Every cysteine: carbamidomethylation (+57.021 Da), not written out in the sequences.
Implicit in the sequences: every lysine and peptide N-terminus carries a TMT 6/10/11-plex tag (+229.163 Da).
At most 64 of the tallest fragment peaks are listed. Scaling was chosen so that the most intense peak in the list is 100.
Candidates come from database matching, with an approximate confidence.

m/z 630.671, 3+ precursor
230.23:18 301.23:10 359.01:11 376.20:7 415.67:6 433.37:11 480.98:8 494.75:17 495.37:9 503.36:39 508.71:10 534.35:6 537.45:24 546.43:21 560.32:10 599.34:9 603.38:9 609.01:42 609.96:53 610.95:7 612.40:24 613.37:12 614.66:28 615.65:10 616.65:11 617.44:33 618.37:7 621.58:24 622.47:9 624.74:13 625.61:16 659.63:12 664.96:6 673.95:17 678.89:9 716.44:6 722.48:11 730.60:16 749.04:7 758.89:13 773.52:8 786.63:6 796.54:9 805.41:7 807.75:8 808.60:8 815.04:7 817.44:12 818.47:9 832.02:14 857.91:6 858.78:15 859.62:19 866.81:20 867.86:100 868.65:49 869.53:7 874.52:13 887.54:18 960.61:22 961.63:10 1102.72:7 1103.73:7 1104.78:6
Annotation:
376.20: y4+
534.35: y6+ +SA
817.44: y8+ +PW
874.52: y9+ +G
716.44: b2+ +KE
415.67: b3++ +N
508.71: b4++ +W
537.45: b5++ +G
678.89: b7++ +PW
722.48: b8++ +S
786.63: b10++ +AG
815.04: b11++ +G
858.78: b12++ +S
301.23: y3-H2O+
749.04: b9-H2O++
624.74: precursor-H2O+++
Possible peptides: {"KENWGPWSAGGSR": "very likely"}
Elemental formula: C79[13C]8H130N22[15N]2O23
Monoisotopic mass: 1888.9950 Da
Bonds covered: 10 of 12
Species: Homo sapiens
Order not fixed by the main ion series: K1-E2, P6-W7

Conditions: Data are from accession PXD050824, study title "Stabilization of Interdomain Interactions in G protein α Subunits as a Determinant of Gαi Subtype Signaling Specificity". This sample is of Homo sapiens origin. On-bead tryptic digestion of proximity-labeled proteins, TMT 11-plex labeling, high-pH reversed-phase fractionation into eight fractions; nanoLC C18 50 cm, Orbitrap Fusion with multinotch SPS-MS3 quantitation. Digest: trypsin. Mass spectrometer: Orbitrap Fusion. Fragmentation method: CID. Fragment masses are of low resolution, good to about 0.5 m/z.